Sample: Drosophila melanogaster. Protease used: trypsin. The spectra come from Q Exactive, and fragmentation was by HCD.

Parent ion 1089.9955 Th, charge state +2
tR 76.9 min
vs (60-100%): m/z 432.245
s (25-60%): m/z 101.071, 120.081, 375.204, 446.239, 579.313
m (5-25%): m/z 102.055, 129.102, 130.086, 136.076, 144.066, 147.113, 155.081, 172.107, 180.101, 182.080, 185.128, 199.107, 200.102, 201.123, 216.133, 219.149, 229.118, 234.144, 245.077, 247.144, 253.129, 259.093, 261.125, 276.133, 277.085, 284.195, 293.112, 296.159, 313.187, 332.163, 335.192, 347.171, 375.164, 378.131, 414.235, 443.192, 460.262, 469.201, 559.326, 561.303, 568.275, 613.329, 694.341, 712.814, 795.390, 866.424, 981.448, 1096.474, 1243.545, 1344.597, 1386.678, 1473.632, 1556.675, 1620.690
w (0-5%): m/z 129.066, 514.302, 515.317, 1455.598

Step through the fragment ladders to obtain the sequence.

A precursor at m/z 1089.9955 with charge 2+ means a neutral mass of 2177.976 Da.

Starting from water plus a proton (19.018), the y series reads from the C-terminus:
y1 147.113: +128.095 = K
y2 234.144: +87.031 = S
y3 335.192: +101.048 = T
y4 432.245: +97.053 = P
y5 579.313: +147.068 = F
y6 694.341: +115.028 = D
y7 795.390: +101.049 = T
y8 866.424: +71.034 = A
y9 981.448: +115.024 = D
y10 1096.474: +115.026 = D
y11 1243.545: +147.071 = F
y12 1344.597: +101.052 = T
y13 1473.632: +129.035 = E
From the last y ion to the intact peptide (MH+): 705.35 = a gap, left open

Here is the b series, read from the N-terminus and starting from a proton (1.007):
b2 247.144: +246.137 = a mass that would fit F + V
b3 375.204: +128.060 = Q
b4 446.239: +71.035 = A
b5 559.326: +113.087 = L/I

Joining the ladders at b 559.326 and y 1473.632: 147.03 = M(+15.99)

Combined: <gap 246.137>QALM[Oxidation]ETFDDATDFPTSK. These steps give only the mass of each gap. I and L are not distinguished.

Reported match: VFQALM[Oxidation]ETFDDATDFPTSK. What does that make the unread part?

246.137 Da is VF, whose residues add up to 246.137.
The peptide's calculated mass is 2177.983 Da.

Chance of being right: 99%
Fragment assignments:
* 147.113 = y1
* 234.144 = y2
* 335.192 = y3
* 432.245 = y4
* 579.313 = y5
* 694.341 = y6
* 795.390 = y7
* 866.424 = y8
* 981.448 = y9
* 1096.474 = y10
* 1243.545 = y11
* 1344.597 = y12
* 1473.632 = y13
* 247.144 = b2
* 375.204 = b3
* 446.239 = b4
* 559.326 = b5
* 129.102 = y1-H2O
* 130.086 = y1-NH3
* 216.133 = y2-H2O
* 414.235 = y4-H2O
* 561.303 = y5-H2O
* 1556.675 = y14-CH4SO
* 219.149 = a2
* 172.107 = internal-QA-CO
* 185.128 = internal-AL
* 199.107 = internal-PT
* 200.102 = internal-QA
* 261.125 = internal-LM[Oxidation]
* 276.133 = internal-FQ
* 277.085 = internal-M[Oxidation]E
* 313.187 = internal-QAL
* 332.163 = internal-ALM[Oxidation]
* 347.171 = internal-FQA
* 378.131 = internal-M[Oxidation]ET
* 101.071 = immonium Q
* 102.055 = immonium E
* 120.081 = immonium F